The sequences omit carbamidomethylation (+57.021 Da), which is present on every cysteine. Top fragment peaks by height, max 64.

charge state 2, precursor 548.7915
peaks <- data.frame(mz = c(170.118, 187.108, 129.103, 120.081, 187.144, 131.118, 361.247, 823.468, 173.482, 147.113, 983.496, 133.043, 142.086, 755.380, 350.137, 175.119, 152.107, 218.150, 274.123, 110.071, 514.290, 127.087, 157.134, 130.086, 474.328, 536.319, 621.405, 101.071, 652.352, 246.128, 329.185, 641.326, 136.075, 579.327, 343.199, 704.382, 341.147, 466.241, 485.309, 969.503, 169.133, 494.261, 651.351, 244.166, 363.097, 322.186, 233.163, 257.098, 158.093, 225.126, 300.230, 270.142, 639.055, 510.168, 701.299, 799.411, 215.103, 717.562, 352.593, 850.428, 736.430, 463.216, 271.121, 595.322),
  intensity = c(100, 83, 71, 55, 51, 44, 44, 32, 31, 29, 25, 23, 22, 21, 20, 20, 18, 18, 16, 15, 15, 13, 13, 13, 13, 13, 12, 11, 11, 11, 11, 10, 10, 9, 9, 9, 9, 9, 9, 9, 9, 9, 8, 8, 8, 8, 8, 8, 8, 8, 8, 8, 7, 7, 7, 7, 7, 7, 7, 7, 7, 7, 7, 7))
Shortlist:
1. LCSDFLK[hydroxyisobutyryl]K	fairly confident
Modifications: hydroxyisobutyrylation on K7 | Chemical formula: C49H81N11O15S | Calculated monoisotopic mass: 1095.5634 Da | Mass error: +4.6 ppm | Explained intensity: 34% | Bond coverage: 7 of 7 | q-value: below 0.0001
Peak labels: y1-H2O 129.103, F immonium 120.081, y2 361.247, y6 823.468, y1 147.113, y7 983.496, C(cam) immonium 133.043, int SDF 350.137, b2 274.123, y1-NH3 130.086, y3 474.328, y4 621.405, a2 246.128, int CSD 363.097, int CSDF 510.168, y5 736.430

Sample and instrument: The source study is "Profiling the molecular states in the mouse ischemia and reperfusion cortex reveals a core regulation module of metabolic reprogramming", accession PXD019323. Sample source (organism): Mus musculus. The protease here was trypsin. The instrument was Q Exactive Plus, and the fragmentation method was HCD.